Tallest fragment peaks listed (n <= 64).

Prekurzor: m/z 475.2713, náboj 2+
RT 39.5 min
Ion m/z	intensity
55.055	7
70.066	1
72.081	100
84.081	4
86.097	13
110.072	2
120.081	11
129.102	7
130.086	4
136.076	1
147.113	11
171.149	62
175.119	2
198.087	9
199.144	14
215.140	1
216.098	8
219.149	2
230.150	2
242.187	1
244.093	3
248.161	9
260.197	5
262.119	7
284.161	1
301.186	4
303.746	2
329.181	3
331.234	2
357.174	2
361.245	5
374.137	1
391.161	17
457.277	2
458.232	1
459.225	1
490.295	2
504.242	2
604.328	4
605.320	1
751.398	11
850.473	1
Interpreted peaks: y1 147.113 | y2 248.161 | y3 361.245 | y5 604.328 | y6 751.398 | y7 850.473 | b2 199.144 | y1-18 129.102 | y1-17 130.086 | y2-18 230.150 | a2 171.149 | IT internal 215.140 | NE-28 internal 216.098 | NE internal 244.093 | FN internal 262.119 | NEI internal 357.174 | FNE internal 391.161 | FNEI internal 504.242 | immonium V 72.081 | immonium K-17 84.081 | immonium L/I 86.097 | immonium F 120.081
Shortlist:
1. VVFNEITK	firm, 99%
PTMs: none
Formula: C44H72N10O13
Intensity explained: 85%
Backbone bonds with an ion: 6 of 7
Organism: Fructobacillus tropaeoli
Observed mass: 948.528 Da

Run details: The specimen is from Fructobacillus tropaeoli. Sample conditions: strain: CRL 2034; material: cell-free extract; medium: MRSf; time: 24 h growth; extract: size-exclusion chromatography selenium peak fraction, trypsin digest. Proteins were subjected to digestion with trypsin. For these measurements the instrument was Q Exactive HF and fragmentation was done by HCD.